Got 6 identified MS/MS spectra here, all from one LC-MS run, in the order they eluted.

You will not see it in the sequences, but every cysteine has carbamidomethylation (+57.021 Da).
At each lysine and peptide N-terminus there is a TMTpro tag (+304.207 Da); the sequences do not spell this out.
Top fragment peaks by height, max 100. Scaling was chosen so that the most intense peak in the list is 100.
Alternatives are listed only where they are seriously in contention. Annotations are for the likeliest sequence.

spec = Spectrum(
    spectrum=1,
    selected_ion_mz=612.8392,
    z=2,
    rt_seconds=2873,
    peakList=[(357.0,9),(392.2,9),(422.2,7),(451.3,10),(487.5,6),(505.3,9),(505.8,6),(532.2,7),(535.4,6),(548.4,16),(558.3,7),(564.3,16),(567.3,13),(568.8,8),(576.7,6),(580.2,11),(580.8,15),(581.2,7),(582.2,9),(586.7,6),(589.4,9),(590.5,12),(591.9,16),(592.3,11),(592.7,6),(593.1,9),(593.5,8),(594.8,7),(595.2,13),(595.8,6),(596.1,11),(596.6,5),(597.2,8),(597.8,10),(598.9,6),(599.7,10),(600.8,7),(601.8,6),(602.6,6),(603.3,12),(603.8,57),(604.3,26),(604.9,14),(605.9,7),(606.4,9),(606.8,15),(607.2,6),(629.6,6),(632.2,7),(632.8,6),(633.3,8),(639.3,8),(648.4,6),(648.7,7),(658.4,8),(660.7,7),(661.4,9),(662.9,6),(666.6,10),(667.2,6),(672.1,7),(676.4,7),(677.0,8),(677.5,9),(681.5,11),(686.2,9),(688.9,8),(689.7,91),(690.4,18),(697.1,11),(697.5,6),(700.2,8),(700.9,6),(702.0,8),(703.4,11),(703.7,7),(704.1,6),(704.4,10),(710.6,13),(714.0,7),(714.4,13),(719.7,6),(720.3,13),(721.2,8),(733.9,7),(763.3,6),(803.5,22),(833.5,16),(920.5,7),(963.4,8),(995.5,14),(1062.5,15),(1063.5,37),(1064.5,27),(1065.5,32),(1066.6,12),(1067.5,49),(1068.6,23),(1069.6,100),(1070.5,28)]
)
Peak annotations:
422.2  y3 +CSR
592.3  y5 +GI
720.3  y6 +Q
833.5  y7 +L
392.2  b1 +S
505.3  b2 +L
633.3  b3 +Q
690.4  b4 +G
803.5  b5 +I
963.4  b6 +C
603.8  prec-H2O++
721.2  y6 M+1
Leading candidate: SLQGICSR
Chance of being right: 90%
Close rivals: none found
Calculated monoisotopic mass: 1223.6617 Da; Error: +1.8 ppm; Bond coverage: 6 of 7; Order taken from the database: S7-R8

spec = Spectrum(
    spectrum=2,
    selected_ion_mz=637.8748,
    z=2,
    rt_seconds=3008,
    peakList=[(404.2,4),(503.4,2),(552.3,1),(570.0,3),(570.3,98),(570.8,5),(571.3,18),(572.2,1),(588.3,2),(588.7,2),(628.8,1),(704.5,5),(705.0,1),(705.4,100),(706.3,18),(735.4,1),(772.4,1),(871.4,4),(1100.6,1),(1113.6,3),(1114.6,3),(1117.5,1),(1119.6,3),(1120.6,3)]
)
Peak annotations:
570.3  y5
871.4  y8 +VSD
404.2  b1 +V
705.4  b4 +VSD
1100.6  b8
706.3  b4 M+1
Leading candidate: VVSDPQGIR
Chance of being right: 99%
Close rivals: none found
Calculated monoisotopic mass: 1273.7315 Da; Error: +2.8 ppm; Bond coverage: 3 of 8; Order taken from the database: V2-D4, P5-I8

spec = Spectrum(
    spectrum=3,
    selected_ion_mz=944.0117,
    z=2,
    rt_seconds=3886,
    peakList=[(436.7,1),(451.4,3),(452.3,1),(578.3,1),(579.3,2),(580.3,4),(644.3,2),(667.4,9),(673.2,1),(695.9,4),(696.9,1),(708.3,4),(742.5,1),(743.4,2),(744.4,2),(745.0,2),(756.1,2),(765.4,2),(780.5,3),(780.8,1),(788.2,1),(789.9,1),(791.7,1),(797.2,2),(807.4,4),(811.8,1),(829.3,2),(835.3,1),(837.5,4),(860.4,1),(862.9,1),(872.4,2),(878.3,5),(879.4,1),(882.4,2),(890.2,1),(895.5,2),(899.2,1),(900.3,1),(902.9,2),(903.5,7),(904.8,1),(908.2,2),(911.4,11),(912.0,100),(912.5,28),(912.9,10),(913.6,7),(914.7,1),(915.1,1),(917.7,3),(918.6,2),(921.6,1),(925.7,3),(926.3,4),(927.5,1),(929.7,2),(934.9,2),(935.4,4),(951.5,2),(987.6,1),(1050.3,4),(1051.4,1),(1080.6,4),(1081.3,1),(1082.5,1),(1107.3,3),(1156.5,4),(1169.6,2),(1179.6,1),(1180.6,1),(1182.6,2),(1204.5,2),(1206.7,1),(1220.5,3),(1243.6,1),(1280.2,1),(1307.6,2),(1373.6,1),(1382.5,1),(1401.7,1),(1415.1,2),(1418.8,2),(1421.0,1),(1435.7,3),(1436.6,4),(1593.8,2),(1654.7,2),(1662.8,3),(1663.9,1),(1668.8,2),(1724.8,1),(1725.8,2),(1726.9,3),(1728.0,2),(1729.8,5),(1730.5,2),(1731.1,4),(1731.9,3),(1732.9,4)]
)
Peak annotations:
451.4  y1 +K
667.4  y3 +SE
780.5  y4 +L
837.5  y5 +G
951.5  y6 +N
1080.6  y7 +E
1435.7  y10 +QQV
708.3  b3 +M(ox)QQ
807.4  b4 +V
1050.3  b6 +EN
1220.5  b8 +GL
1436.6  b10 +SE
934.9  prec-H2O++
1051.4  b6 M+1
Leading candidate: M(ox)QQVENGLSEK
Chance of being right: 90%
Close rivals: none found
Calculated monoisotopic mass: 1886.0065 Da; Error: +1.3 ppm; Bond coverage: 8 of 10; Order taken from the database: S9-E10

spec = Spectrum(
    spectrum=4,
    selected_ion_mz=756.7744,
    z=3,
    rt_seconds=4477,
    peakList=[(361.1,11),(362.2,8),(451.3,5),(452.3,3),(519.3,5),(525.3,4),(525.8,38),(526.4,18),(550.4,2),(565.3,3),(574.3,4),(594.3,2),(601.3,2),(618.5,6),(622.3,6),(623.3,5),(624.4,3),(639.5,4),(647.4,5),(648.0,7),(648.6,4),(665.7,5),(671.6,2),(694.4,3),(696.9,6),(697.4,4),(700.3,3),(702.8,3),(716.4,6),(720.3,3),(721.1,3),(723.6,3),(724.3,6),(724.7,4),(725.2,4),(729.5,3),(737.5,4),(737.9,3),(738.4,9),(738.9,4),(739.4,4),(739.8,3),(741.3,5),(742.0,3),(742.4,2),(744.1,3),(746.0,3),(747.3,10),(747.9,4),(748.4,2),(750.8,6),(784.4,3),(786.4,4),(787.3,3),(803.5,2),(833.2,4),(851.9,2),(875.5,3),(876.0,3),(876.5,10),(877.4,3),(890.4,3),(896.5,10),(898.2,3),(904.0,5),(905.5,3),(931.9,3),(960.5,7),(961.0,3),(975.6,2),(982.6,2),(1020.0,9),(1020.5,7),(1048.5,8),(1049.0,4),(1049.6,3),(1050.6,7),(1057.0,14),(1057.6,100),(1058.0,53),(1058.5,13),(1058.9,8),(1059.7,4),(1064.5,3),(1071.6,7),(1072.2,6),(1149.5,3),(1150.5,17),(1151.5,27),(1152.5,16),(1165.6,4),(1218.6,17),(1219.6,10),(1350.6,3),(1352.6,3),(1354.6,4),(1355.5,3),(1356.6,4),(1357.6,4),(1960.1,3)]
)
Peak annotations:
1050.6  y7
525.8  y7++
1165.6  y8 +D
647.4  y9++ +Q
696.9  y10++ +V
875.5  y13++ +VEE
931.9  y14++ +I
519.3  b2 +TI
618.5  b3 +V
747.3  b4 +E
876.5  b5 +E
1218.6  b8 +VQD
904.0  b11++ +GKV
960.5  b12++ +I
729.5  b4-H2O
877.4  b5 M+1
1219.6  b8 M+1
Leading candidate: TIVEEVQDGKVISSR
Chance of being right: 90%
Close rivals: none found
Calculated monoisotopic mass: 2267.2982 Da; Error: +1.4 ppm; Bond coverage: 10 of 14; Order taken from the database: G9-V11, S13-R15

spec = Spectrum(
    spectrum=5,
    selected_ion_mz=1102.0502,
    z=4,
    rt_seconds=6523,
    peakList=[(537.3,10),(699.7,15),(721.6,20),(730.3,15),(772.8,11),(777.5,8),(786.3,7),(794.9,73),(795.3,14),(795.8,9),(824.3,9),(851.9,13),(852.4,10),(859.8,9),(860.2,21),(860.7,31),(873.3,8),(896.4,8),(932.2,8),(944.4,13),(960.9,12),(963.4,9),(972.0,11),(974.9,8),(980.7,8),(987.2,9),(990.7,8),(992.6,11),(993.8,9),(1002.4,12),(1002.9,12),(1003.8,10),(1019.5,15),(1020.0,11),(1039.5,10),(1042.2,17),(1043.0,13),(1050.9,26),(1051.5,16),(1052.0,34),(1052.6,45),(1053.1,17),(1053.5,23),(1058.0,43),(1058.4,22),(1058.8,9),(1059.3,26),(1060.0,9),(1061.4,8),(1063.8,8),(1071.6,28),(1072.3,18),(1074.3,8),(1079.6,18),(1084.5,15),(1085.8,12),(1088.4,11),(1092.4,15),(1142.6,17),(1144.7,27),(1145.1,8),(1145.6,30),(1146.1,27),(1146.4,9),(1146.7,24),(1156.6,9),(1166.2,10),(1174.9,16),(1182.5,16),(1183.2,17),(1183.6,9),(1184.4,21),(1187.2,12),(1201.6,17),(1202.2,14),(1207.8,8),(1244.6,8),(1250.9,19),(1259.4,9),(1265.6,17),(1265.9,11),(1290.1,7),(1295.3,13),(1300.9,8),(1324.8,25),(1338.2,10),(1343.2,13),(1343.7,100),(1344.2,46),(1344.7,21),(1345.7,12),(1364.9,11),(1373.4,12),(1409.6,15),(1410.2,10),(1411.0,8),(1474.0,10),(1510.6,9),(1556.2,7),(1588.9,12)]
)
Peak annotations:
1145.6  y15++
1295.3  y18++ +ADL
1343.7  y19++ +P
896.4  y19+++
873.3  b5
1002.4  b6 +E
730.3  b10++
794.9  b11++ +E
860.7  b12++ +M
944.4  b14++ +PA
1058.4  b16++ +DL
1202.2  y16++ or y27+++
Leading candidate: SHCLAEVENDEMPADLPSLAADYVESKDVCK
Chance of being right: 99%
Close rivals: none found
Calculated monoisotopic mass: 4404.1745 Da; Error: -0.6 ppm; Bond coverage: 8 of 30; Order taken from the database: S1-A5, V7-D10, D15-L16, P17-K31

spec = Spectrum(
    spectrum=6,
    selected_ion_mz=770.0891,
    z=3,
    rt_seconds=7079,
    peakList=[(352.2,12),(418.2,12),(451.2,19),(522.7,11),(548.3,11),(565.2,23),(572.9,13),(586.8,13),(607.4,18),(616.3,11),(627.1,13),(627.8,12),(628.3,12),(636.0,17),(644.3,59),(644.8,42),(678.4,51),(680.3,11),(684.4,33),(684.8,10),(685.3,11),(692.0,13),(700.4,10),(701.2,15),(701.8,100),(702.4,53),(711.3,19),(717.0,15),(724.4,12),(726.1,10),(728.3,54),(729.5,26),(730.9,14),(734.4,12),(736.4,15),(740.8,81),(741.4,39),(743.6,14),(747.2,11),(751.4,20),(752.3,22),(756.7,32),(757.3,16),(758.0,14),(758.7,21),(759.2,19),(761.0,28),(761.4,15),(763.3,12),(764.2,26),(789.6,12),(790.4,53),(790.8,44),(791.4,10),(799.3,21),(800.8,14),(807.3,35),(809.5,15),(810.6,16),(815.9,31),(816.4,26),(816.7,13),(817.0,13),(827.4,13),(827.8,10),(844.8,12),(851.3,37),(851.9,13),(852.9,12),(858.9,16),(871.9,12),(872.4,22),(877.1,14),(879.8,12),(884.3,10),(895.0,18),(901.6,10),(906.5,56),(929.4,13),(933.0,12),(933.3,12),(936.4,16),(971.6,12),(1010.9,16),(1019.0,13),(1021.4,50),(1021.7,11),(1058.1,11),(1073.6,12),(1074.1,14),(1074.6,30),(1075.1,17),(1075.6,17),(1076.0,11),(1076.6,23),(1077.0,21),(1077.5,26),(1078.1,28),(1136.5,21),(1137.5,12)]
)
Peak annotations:
607.4  y5
678.4  y6 +A
807.3  y7 +E
906.5  y8 +V
1021.4  y9 +D
1136.5  y10 +D
929.4  b5
644.3  b8++ +NED
701.8  b9++ +D
751.4  b10++ +V
815.9  b11++ +E
851.3  b12++ +A
933.0  b13++ +Y
764.2  prec-H2O+++
1137.5  y10 M+1
Leading candidate: RLEIINEDDVEAYVGLR
Chance of being right: 99%
Close rivals: none found
Calculated monoisotopic mass: 2307.2395 Da; Error: +2.6 ppm; Bond coverage: 8 of 16; Order taken from the database: R1-I5, N6-E7, V14-R17

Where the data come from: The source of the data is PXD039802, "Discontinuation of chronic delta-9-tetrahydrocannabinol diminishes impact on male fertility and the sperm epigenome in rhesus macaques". The sample under study is from Macaca mulatta. Sample conditions: run type: fraction series; material: seminal fluid; mixed conditions: pre-THC, moderate THC, heavy THC and post-discontinuation samples plus pooled reference. Protein cleavage by trypsin. Instrument: Orbitrap Fusion. Fragment m/z values are accurate only to about 0.5.